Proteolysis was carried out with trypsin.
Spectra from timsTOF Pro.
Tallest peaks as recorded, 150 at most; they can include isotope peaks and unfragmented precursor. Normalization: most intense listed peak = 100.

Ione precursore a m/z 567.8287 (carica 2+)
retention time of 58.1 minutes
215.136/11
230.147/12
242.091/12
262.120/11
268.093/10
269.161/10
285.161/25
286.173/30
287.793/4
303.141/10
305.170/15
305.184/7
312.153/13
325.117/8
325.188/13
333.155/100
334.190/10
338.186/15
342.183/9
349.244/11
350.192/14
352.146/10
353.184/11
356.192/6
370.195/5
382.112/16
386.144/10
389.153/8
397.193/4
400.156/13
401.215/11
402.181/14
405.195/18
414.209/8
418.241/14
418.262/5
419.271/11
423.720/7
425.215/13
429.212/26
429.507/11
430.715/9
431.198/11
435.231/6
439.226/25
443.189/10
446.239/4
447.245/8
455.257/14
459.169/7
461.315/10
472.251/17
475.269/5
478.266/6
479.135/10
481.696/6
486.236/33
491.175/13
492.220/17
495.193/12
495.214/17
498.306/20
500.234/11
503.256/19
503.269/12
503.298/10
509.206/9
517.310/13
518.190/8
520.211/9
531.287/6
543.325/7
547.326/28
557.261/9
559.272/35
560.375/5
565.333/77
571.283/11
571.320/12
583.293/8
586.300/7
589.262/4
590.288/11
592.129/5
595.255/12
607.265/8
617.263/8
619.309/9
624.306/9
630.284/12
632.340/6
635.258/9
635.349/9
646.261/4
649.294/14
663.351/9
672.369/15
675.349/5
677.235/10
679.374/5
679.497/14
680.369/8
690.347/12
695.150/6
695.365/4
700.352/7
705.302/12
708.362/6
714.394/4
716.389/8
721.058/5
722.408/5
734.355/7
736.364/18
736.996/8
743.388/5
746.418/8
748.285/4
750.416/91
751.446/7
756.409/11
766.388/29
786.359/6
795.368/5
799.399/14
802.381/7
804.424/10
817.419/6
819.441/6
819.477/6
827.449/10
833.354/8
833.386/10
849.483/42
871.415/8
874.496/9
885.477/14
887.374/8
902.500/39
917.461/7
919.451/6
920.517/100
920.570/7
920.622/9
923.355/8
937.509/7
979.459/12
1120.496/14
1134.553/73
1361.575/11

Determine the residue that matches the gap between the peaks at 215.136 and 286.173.
The residue matching the gap of 71.037 is alanine (A), residue mass 71.037.

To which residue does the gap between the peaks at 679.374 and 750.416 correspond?
The difference is 71.042, which corresponds to alanine (A), residue mass 71.037.

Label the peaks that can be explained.
305.184 -> y3 +GTK, 418.262 -> y4 +I, 565.333 -> y5 +F, 679.374 -> y6 +N, 750.416 -> y7 +A, 849.483 -> y8 +V, 920.517 -> y9 +A, 517.310 -> y10^2 +I, 215.136 -> b2 +TI, 286.173 -> b3 +A, 230.147 -> y2-H2O, 547.326 -> y5-H2O, 902.500 -> y9-H2O, 700.352 -> b7-NH3, 333.155 -> internal-ANF, 356.192 -> internal-AVAN, 446.239 -> internal-ANFI

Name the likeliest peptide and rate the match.
TIAVANFIGTK - 99%